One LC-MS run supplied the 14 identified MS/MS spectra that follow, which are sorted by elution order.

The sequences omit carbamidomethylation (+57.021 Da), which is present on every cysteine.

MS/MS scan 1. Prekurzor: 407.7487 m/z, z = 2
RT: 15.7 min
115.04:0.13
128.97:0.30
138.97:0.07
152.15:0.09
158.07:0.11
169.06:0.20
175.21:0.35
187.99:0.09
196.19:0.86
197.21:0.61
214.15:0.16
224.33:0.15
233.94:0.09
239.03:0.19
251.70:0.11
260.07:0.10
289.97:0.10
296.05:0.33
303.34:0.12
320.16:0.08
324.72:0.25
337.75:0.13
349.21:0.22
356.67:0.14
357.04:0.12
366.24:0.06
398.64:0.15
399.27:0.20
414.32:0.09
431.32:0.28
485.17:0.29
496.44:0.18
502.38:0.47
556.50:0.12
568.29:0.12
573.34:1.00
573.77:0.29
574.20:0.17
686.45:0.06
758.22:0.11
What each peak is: [(175.21, "y1"), (214.15, "a2"), (251.70, "y4++"), (303.34, "y2"), (366.24, "b4-H2O"), (414.32, "y3-NH3"), (431.32, "y3"), (502.38, "y4"), (573.34, "y5"), (686.45, "y6")]
Potential peptides: {"QIAAQKR": "confident, 99%"}
Intensity explained: 31% | Residues the ladder does not order: none

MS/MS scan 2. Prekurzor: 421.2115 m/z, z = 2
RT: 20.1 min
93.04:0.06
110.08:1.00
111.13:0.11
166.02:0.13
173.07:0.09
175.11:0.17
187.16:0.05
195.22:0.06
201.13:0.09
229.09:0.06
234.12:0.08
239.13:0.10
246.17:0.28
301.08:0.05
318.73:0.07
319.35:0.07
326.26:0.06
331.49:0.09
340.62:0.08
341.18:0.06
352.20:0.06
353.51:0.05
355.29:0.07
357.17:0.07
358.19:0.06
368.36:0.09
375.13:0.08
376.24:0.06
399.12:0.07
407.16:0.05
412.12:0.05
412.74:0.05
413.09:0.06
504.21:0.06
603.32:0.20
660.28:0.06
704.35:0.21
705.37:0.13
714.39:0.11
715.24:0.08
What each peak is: [(175.11, "y1"), (229.09, "y2-NH3"), (239.13, "b2"), (246.17, "y2"), (357.17, "y3-H2O"), (375.13, "y3"), (504.21, "y4"), (603.32, "y5"), (704.35, "y6")]
Potential peptides: {"HTVEEAR": "confident, 99%"}
Intensity explained: 28% | Residues the ladder does not order: none

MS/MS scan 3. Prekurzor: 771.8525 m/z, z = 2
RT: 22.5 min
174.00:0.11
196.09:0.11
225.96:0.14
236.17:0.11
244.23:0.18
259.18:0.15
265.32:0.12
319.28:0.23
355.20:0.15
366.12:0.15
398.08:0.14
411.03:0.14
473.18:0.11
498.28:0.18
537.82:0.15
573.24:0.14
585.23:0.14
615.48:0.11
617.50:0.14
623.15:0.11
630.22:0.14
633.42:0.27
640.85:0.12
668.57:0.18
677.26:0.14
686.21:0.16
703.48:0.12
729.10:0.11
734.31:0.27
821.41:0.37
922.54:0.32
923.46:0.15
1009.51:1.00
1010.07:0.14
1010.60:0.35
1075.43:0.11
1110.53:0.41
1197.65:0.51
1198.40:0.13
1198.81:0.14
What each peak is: [(174.00, "a3"), (244.23, "y2-H2O"), (259.18, "b4"), (319.28, "y3"), (615.48, "y6-H2O"), (633.42, "y6"), (821.41, "y8"), (922.54, "y9"), (923.46, "y9 isotope"), (1009.51, "y10"), (1110.53, "y11"), (1197.65, "y12")]
Potential peptides: {"GGSGSSTSTSTSNLGSR": "confident, 99%"}
Intensity explained: 48% | Residues the ladder does not order: G1-G4, S10-T11, S12-L14, G15-R17

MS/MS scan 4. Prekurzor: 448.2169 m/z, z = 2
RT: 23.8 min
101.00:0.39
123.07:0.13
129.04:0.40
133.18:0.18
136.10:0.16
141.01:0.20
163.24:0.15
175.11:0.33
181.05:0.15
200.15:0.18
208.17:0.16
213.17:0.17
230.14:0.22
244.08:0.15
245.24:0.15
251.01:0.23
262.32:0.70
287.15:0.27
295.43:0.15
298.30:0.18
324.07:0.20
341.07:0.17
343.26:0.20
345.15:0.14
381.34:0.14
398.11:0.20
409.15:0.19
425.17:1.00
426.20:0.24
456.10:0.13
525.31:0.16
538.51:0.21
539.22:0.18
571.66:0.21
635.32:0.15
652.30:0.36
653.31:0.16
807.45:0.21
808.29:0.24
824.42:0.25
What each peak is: [(101.00, "a2"), (129.04, "b2"), (136.10, "imm(Y)"), (175.11, "y1"), (244.08, "b3"), (262.32, "y2"), (341.07, "b4-NH3"), (425.17, "y3"), (426.20, "y3 isotope"), (635.32, "y5-NH3"), (652.30, "y5"), (653.31, "y5 isotope"), (824.42, "y7")]
Potential peptides: {"AGDNLYSR": "confident, 98%"}
Intensity explained: 47% | Residues the ladder does not order: N4-L5

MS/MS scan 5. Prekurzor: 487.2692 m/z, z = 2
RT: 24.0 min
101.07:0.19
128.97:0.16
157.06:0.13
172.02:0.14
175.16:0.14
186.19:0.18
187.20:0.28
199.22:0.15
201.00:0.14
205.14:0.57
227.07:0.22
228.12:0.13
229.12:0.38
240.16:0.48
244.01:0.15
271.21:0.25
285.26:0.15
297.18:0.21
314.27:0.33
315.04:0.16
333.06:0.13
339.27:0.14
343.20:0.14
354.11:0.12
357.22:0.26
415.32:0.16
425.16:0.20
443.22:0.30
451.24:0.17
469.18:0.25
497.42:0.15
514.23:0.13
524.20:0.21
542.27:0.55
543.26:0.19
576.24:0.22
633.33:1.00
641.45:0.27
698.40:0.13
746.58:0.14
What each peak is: [(186.19, "b2"), (205.14, "y2"), (333.06, "y3"), (415.32, "a5 or y4-NH3"), (443.22, "b5"), (542.27, "b6"), (543.26, "b6 isotope"), (641.45, "b7")]
Potential peptides: {"GKGTVVVQDA": "fairly confident, 85%", "none of these": "doubtful, 15%"}
Intensity explained: 25% | Residues the ladder does not order: G1-K2, G3-V5, D9-A10

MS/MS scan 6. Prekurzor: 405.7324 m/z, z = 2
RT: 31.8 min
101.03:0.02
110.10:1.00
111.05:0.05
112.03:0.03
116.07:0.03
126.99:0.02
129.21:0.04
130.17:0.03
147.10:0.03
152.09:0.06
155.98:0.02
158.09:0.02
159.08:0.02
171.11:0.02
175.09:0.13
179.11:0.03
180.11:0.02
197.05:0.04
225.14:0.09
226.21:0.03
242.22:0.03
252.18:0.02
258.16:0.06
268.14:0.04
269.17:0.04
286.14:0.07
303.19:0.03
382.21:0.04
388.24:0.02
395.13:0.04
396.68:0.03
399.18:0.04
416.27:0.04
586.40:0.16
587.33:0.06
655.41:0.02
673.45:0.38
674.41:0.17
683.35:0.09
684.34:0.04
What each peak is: [(158.09, "y1-NH3"), (175.09, "y1"), (197.05, "a2"), (225.14, "b2"), (286.14, "y2-NH3"), (303.19, "y2"), (395.13, "b4"), (416.27, "y3"), (586.40, "y5"), (587.33, "y5 isotope"), (655.41, "y6-H2O"), (673.45, "y6"), (674.41, "y6 isotope")]
Potential peptides: {"HSGLLQR": "fairly confident, 95%"}
Intensity explained: 39% | Residues the ladder does not order: G3-L4

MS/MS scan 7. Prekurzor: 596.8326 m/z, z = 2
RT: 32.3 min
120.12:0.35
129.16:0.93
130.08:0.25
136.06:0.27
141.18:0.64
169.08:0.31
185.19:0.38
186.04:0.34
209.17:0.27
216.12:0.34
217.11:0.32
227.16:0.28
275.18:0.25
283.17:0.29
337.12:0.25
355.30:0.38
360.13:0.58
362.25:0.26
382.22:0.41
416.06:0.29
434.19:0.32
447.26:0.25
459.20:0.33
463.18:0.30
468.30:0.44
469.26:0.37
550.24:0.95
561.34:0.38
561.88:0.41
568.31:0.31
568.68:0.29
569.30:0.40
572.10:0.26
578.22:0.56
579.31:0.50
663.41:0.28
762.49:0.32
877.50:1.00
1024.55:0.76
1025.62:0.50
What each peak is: [(120.12, "imm(F)"), (141.18, "a2"), (169.08, "b2"), (275.18, "y2"), (362.25, "y3"), (382.22, "y7++"), (463.18, "y4"), (550.24, "y5"), (561.34, "y10++"), (663.41, "y6"), (762.49, "y7"), (877.50, "y8"), (1024.55, "y9"), (1025.62, "y9 isotope")]
Potential peptides: {"APFDVLSTSKK": "confident, 99%"}
Intensity explained: 41% | Residues the ladder does not order: none

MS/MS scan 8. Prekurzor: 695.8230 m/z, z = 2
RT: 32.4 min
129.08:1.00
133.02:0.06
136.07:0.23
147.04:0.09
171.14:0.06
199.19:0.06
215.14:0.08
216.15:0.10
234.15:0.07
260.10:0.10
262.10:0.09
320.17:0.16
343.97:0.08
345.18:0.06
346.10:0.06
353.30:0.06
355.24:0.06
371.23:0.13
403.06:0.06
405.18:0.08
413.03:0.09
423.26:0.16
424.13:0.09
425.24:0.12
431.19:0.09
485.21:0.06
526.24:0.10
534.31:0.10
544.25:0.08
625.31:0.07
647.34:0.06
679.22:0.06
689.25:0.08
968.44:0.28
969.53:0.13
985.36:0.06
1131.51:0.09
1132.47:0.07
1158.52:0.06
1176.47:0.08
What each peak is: [(129.08, "y1-H2O"), (136.07, "imm(Y)"), (147.04, "y1"), (260.10, "b2"), (262.10, "y2"), (405.18, "b3-H2O"), (423.26, "b3"), (425.24, "y3"), (485.21, "y8++"), (625.31, "y5"), (968.44, "y8"), (969.53, "y8 isotope"), (1131.51, "y9"), (1132.47, "y9 isotope")]
Potential peptides: {"MKYPMDSIYDK": "confident, 99%"}
Intensity explained: 56% | Residues the ladder does not order: M1-K2, P4-D6, S7-I8

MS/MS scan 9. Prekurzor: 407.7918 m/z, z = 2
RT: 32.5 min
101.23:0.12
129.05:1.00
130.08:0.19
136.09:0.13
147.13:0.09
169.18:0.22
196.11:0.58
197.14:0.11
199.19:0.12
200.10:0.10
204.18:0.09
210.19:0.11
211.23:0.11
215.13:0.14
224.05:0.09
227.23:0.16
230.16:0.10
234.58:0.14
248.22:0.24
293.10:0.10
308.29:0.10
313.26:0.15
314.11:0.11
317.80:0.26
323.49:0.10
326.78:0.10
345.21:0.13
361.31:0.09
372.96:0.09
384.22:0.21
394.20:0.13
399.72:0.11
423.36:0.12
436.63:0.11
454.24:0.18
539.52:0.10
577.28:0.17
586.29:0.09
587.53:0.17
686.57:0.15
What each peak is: [(101.23, "a1"), (129.05, "y1-H2O"), (147.13, "y1"), (210.19, "b2-H2O"), (230.16, "y2-H2O"), (248.22, "y2"), (313.26, "a3"), (361.31, "y3"), (454.24, "b4"), (587.53, "y5"), (686.57, "y6")]
Potential peptides: {"KVLLITK": "confident, 98%"}
Intensity explained: 36% | Residues the ladder does not order: none

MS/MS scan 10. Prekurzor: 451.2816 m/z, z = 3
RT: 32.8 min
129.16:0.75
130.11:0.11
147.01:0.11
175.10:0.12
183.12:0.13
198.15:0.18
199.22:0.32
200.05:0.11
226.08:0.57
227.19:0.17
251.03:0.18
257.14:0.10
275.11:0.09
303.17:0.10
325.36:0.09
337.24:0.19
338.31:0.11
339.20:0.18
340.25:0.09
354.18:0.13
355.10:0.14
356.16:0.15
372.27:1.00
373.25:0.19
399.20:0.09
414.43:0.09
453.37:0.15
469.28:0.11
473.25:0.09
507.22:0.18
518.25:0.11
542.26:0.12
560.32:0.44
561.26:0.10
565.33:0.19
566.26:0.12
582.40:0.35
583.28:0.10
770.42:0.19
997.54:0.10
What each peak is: [(129.16, "y1-H2O"), (147.01, "y1"), (199.22, "a2"), (257.14, "y2-H2O"), (275.11, "y2"), (337.24, "y6++ or b3-H2O"), (354.18, "y3-H2O"), (372.27, "y3"), (373.25, "y3 isotope"), (473.25, "y4"), (542.26, "y5-H2O"), (560.32, "y5"), (561.26, "y5 isotope"), (565.33, "b5-NH3"), (582.40, "b5"), (583.28, "b5 isotope"), (770.42, "y7"), (997.54, "y9")]
Potential peptides: {"IIKLNPLSTPQK": "confident, 99%"}
Intensity explained: 58% | Residues the ladder does not order: I1-K3, L4-N5, P6-L7

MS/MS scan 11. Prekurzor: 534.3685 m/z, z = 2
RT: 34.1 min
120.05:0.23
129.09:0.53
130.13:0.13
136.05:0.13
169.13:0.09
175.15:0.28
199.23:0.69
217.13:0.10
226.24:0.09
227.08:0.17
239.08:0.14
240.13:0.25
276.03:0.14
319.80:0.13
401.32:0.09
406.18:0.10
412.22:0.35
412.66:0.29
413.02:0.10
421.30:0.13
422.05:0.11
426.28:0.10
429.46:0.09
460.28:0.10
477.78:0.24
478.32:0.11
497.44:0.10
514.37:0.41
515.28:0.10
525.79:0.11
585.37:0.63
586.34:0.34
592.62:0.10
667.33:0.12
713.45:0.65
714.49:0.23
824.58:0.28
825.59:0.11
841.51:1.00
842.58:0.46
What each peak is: [(175.15, "y1"), (199.23, "a2"), (227.08, "b2"), (401.32, "y3"), (421.30, "y7++"), (477.78, "y8++"), (514.37, "y4"), (515.28, "y4 isotope"), (585.37, "y5"), (667.33, "b6"), (713.45, "y6"), (714.49, "y6 isotope"), (841.51, "y7"), (842.58, "y7 isotope")]
Potential peptides: {"LIQKALLLR": "confident, 99%"}
Intensity explained: 54% | Residues the ladder does not order: none

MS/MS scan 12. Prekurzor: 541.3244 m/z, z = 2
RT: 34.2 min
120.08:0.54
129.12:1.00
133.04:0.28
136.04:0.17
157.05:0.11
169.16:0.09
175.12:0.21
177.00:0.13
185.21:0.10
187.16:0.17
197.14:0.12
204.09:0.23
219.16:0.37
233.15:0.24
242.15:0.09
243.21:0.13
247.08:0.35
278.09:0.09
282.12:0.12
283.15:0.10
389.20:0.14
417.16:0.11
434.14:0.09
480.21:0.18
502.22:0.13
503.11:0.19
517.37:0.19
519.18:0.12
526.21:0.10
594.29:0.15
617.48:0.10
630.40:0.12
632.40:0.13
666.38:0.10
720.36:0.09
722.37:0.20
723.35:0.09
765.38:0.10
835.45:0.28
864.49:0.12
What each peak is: [(120.08, "imm(F)"), (136.04, "imm(Y)"), (204.09, "y2"), (219.16, "a2"), (247.08, "b2"), (480.21, "y4"), (594.29, "y5"), (722.37, "y6"), (723.35, "y6 isotope"), (765.38, "b6"), (835.45, "y7")]
Potential peptides: {"VFLKNYLKG": "fairly confident, 95%"}
Intensity explained: 36% | Residues the ladder does not order: V1-F2, K8-G9

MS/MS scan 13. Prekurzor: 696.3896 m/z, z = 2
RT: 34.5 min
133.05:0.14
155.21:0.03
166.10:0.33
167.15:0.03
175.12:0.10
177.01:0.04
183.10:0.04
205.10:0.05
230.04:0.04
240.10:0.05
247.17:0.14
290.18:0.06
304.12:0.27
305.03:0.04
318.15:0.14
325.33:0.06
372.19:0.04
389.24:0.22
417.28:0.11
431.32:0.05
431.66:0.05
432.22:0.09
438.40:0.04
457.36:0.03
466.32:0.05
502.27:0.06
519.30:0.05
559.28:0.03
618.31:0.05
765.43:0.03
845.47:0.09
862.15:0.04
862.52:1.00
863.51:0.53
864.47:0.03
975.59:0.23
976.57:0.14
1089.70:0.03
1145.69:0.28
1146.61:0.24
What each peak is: [(175.12, "y1"), (247.17, "b2"), (304.12, "b3 or y2"), (389.24, "a4"), (417.28, "b4"), (431.66, "y7++"), (432.22, "y3"), (519.30, "y4"), (618.31, "y5"), (765.43, "y6"), (845.47, "y7-NH3 or a8"), (862.52, "y7"), (863.51, "y7 isotope"), (975.59, "y8"), (976.57, "y8 isotope"), (1145.69, "y10"), (1146.61, "y10 isotope")]
Potential peptides: {"VM[+15.9949]GLLPFVSKER": "confident, 99%"}
Intensity explained: 72% | Residues the ladder does not order: V1-M2, G3-L4, K10-E11

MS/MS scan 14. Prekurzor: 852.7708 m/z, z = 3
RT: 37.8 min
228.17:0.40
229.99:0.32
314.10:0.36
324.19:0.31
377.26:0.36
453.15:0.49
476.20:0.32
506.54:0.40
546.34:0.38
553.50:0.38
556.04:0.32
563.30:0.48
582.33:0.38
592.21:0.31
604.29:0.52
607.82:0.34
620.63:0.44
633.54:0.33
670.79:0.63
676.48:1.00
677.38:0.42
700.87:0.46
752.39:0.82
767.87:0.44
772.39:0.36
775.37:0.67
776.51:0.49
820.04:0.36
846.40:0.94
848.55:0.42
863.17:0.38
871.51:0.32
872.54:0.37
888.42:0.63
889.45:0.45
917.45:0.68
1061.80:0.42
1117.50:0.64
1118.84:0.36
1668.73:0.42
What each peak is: [(377.26, "y3"), (476.20, "y4"), (563.30, "y5"), (670.79, "b13++"), (676.48, "y6"), (677.38, "y6 isotope"), (775.37, "y7"), (846.40, "y8"), (888.42, "b9"), (889.45, "b9 isotope"), (917.45, "y9"), (1117.50, "y11"), (1668.73, "y16")]
Potential peptides: {"ALTPGGEYVPPEEVAEAAVLSVAMR": "fairly confident, 90%"}
Intensity explained: 41% | Residues the ladder does not order: A1-V9, P10-E13, A15-E16, A23-R25

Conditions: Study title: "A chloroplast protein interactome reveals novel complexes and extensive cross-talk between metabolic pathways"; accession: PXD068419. Sample source (organism): Chlamydomonas reinhardtii. Cryo-ground cells, digitonin solubilization, anti-FLAG magnetic bead pull-down with 3xFLAG peptide elution, short SDS-PAGE, in-gel trypsin digestion; nanoLC C18 30-min gradient, Orbitrap Fusion Lumos DDA positive mode, HCD ion-trap MS2. Experimental condition: material: cells; genotype: expressing Venus-3xFLAG-tagged chloroplast protein; treatment: anti-FLAG affinity purification; medium: TP medium, air bubbling, 150 umol photons m-2 s-1 light; extract: FLAG pull-down eluate, in-gel tryptic digest. Enzyme used for proteolysis: trypsin. Which instrument? Orbitrap Fusion Lumos. MS2 resolution: low (0.5 m/z tolerance).